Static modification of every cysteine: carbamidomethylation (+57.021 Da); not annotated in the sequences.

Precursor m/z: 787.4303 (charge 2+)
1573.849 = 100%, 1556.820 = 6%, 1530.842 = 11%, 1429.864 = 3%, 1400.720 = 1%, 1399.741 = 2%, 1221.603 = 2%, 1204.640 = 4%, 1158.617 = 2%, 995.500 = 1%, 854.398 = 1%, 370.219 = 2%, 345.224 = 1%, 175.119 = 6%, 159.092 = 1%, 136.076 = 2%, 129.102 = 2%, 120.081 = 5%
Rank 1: (+43.01)-VARPLPVYIMTDR (35%)
Precursor neutral mass: 1572.846 Da
What each peak is:
Imm-Y 136.076
y1 175.119
b3 370.219
y10 1204.640
b12 1399.741
p 1573.849

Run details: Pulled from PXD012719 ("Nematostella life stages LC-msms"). Taxon: Nematostella vectensis. Digestion enzyme: trypsin. Mass spectrometer: Q Exactive. Where isotope peaks gave a fragment's charge, it was converted to its singly charged m/z.